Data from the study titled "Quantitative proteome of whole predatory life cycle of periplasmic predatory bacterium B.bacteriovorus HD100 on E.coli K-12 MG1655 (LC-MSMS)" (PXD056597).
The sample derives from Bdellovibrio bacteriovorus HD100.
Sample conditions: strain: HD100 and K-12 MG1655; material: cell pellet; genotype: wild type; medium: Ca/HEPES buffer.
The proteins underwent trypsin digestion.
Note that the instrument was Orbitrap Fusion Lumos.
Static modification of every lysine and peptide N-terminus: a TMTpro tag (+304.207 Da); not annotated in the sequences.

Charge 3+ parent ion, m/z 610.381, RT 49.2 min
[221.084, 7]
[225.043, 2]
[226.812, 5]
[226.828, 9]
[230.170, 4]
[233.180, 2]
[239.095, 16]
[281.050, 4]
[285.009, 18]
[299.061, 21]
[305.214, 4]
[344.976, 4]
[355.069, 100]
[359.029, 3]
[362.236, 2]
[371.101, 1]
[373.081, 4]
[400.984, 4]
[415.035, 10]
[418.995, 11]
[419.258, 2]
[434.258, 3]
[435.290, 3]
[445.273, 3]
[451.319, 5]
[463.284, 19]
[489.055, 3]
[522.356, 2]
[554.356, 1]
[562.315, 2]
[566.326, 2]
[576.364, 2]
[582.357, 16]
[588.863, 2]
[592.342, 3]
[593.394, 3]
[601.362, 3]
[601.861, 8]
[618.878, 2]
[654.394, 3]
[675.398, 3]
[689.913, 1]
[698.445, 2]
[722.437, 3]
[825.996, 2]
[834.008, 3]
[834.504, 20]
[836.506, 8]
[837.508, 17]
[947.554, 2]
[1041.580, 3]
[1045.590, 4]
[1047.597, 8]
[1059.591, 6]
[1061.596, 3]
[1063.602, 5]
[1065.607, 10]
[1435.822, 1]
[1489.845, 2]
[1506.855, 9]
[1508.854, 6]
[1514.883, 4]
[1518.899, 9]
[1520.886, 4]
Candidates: {"EGALKEAAK": "90%"}
Modifications: only the fixed ones; Formula: C63[13C]21H144N14[15N]6O23; Monoisotopic mass: 1828.1240 Da; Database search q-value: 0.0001; Source protein: Disulfide interchange protein (Bd0789, Q6MPQ8); Location: 184-192; Taxon: Bdellovibrio bacteriovorus; Measured neutral mass: 1828.121 Da; Stretches of unproven order: G2-A3
Annotated peaks: 305.214 [intact tag]; 434.258 [b1]; 451.319 [y1]; 463.284 [a2]; 522.356 [y2]; 554.356 [b5(2+)]; 562.315 [b3]; 576.364 [y3-NH3]; 593.394 [y3]; 618.878 [b6(2+)]; 654.394 [b7(2+)]; 675.398 [b4]; 689.913 [b8(2+)]; 698.445 [y8(2+)]; 722.437 [y4]